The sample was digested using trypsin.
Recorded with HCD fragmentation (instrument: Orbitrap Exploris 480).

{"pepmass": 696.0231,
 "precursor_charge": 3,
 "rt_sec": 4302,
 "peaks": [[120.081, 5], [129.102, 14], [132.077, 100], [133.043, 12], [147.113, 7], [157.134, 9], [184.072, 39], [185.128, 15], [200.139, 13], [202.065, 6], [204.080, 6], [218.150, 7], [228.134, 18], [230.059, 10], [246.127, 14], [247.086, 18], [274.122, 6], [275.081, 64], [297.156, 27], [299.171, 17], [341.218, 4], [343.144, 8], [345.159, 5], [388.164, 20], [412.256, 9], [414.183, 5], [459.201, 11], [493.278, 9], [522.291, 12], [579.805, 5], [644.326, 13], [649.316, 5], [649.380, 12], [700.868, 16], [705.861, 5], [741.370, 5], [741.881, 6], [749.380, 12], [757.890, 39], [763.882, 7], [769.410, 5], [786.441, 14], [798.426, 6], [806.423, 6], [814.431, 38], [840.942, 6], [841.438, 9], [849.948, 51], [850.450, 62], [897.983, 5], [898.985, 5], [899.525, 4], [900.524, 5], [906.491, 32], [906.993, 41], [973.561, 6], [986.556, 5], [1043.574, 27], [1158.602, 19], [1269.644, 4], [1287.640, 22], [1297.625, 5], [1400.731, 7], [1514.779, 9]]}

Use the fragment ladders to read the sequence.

Precursor m/z = 696.0231, charge = 3+, neutral mass = 2085.047 Da.

Reading from the C-terminal end, the y series starts at water plus a proton (19.018):
y1 147.113: +128.095 = K
y2 218.150: +71.037 = A
y4 493.278: +275.128 = possibly F + Q, or K + M(+15.99)
y5 649.380: +156.102 = R
y6 786.441: +137.061 = H
y7 899.525: +113.084 = L/I
y8 986.556: +87.031 = S
y9 1043.574: +57.018 = G
y10 1158.602: +115.028 = D
y11 1287.640: +129.038 = E
y12 1400.731: +113.091 = L/I
y13 1514.779: +114.048 = N
How far from the last y ion to MH+? 571.28 = a gap, not read here

b series from the N-terminal end, starting value H+ (1.007):
b2 275.081: +274.074 = possibly C(+57.02) + N
b3 388.164: +113.083 = L/I
b4 459.201: +71.037 = A

Across the two ladders, b 459.201 to the complement of y 1514.779: 113.08 = L/I

The steps fix {274.074}LALNLEDGSLHR{275.128}AK, where a mass stands for residues that they leave open. Each L may be isoleucine.

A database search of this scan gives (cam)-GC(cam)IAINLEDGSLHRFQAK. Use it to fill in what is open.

The gap of 274.074 is (cam)-GC(cam), calculated 274.074.
The gap of 275.128 is FQ, calculated 275.127.
The peptide's calculated mass is 2085.043 Da.

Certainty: 85%
Peak annotations: 275.081 -> b2, 850.450 -> y15^2+i, 849.948 -> y15^2, 906.993 -> y16^2+i, 757.890 -> y13^2, 814.431 -> y14^2, 906.491 -> y16^2, 1043.574 -> y9, 1287.640 -> y11, 388.164 -> b3, 1158.602 -> y10, 228.134 -> internal IN, 247.086 -> a2, 299.171 -> internal AIN, 700.868 -> y12^2, 185.128 -> internal IA, 246.127 -> internal C(cam)I-CO, 129.102 -> y1-H2O, 786.441 -> y6, 200.139 -> y2-H2O, 644.326 -> y11^2, 522.291 -> y9^2, 649.380 -> y5, 133.043 -> imm C(cam), 749.380 -> y13-NH3^2, 459.201 -> b4, 412.256 -> internal IAIN, 841.438 -> y15-NH3^2, 1514.779 -> y13, 493.278 -> y4, 157.134 -> internal IA-CO, 218.150 -> y2, 1400.731 -> y12, 147.113 -> y1, 274.122 -> internal C(cam)I, 840.942 -> y15-H2O^2, 120.081 -> imm F, 769.410 -> y6-NH3, 579.805 -> y10^2, 345.159 -> internal C(cam)IA, 897.983 -> y16-NH3^2, 986.556 -> y8, 900.524 -> y7+i, 341.218 -> internal INL, 1269.644 -> y11-H2O, 899.525 -> y7